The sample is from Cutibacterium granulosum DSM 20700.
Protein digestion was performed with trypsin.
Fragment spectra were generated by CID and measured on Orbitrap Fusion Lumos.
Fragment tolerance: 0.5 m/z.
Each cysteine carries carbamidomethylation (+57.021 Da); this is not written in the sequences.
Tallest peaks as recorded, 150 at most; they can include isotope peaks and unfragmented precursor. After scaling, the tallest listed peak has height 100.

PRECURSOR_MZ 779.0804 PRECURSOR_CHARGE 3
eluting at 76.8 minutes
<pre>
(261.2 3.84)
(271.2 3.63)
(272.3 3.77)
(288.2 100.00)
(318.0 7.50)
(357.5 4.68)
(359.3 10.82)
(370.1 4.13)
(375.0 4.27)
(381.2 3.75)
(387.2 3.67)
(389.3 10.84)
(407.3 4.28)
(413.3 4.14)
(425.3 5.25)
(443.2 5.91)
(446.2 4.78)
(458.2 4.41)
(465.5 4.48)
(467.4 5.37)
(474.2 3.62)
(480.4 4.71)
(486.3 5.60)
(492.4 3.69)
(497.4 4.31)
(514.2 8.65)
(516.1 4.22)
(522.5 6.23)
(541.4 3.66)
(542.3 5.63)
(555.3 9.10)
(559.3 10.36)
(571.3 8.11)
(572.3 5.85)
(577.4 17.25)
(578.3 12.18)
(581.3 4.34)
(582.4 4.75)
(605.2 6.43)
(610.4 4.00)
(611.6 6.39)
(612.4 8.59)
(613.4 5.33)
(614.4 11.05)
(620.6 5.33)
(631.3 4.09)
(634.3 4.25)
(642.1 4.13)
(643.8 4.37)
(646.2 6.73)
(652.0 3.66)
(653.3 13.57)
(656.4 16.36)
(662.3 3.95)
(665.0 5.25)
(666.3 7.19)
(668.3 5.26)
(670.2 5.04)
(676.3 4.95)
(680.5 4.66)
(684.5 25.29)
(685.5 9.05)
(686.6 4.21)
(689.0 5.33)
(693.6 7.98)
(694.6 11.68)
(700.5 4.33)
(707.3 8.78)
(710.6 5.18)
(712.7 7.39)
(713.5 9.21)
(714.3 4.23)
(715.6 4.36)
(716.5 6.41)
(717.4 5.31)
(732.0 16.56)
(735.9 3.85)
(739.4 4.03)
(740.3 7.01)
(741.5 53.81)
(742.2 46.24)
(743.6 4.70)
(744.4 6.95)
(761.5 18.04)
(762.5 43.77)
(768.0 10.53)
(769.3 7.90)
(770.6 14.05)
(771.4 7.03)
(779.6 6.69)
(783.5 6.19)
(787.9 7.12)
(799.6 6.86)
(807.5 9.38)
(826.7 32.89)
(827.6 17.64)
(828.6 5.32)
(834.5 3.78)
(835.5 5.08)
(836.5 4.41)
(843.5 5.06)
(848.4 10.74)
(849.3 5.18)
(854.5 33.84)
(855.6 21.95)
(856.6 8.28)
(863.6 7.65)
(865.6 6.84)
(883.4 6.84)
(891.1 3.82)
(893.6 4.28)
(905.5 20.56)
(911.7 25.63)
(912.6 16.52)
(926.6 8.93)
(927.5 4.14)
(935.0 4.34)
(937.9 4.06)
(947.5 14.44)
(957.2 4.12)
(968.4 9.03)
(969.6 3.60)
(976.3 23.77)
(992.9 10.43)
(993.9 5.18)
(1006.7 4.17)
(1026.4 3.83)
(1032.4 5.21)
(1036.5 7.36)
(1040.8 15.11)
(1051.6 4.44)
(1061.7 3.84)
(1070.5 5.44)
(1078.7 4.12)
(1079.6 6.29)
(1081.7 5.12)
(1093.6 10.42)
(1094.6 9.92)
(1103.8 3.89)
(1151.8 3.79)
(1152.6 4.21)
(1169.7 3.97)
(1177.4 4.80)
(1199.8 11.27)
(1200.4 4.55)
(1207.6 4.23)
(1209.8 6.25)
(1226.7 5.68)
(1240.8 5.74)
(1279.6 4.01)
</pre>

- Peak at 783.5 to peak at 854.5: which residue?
  The step is 71.0; alanine (A) has residue mass 71.0 and matches it.

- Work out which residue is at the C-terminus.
  The residue is lysine (K).

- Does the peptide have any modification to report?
  Nope.

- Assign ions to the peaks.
  926.6 -> y9, 1152.6 -> y11, 612.4 -> y12++, 741.5 -> y16++, 826.7 -> y18++, 976.3 -> y21++, 1040.8 -> y22++, 732.0 -> y23+++, 514.2 -> b5, 571.3 -> b6, 783.5 -> b8, 854.5 -> b9, 968.4 -> b11, 614.4 -> y6-NH3, 684.5 -> b7 or y14++, 911.7 -> y20++ or b10, 855.6 -> b9 isotope, 927.5 -> y9 isotope, 969.6 -> b11 isotope

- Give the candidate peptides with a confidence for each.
  AAIEEGIVAGGGSALIHASANLADK - 0.99

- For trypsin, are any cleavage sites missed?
  Missed cleavages: none.

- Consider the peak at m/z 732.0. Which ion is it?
  What appears at m/z 732.0 is y23+++, namely the last 23 residues (IEEGIVAGGGSALIHASANLADK), charge 3+.

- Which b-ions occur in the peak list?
  b5, b6, b8, b9 and b11.